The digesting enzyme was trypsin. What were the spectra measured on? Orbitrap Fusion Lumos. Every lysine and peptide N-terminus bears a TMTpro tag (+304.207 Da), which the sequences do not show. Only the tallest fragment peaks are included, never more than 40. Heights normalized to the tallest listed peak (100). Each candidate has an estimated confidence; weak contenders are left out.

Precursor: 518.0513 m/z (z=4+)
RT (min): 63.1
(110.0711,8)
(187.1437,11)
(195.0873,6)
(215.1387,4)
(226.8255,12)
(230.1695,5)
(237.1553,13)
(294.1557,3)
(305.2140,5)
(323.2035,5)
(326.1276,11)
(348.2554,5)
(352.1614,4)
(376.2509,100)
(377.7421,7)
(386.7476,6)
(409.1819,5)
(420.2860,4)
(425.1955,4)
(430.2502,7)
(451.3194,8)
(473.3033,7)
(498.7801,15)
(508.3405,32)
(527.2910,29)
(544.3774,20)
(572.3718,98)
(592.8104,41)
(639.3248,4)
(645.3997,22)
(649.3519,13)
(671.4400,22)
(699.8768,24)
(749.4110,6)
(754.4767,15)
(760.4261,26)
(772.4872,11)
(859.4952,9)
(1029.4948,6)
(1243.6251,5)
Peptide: APVVTIMGHVDHGK
Confidence: 0.99
Modifications: only the fixed ones
Molecular formula: C80[13C]14H155N21[15N]4O24S
Precursor mass error: +0.6 ppm
Bond coverage: 13 of 13
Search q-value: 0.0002
Precursor neutral mass: 2068.176 Da
Order taken from the database: none
Fragment annotation: y1 (451.3194); y2 (508.3405); y3 (645.3997); y3^2 (323.2035); y4 (760.4261); y5 (859.4952); y5^2 (430.2502); y6^2 (498.7801); y7^2 (527.2910); y8^2 (592.8104); y9^2 (649.3519); y10^2 (699.8768); y11^2 (749.4110); b1 (376.2509); b2 (473.3033); b3 (572.3718); b4 (671.4400); b5 (772.4872); b5-18 (754.4767); a1 (348.2554); a3 (544.3774); int. TI-28 (187.1437); int. GH (195.0873); int. TI (215.1387); int. GHV (294.1557); int. MGH (326.1276); int. HVD (352.1614); int. GHVD (409.1819); int. MGHV (425.1955); immonium H (110.0711); cleaved tag (305.2140)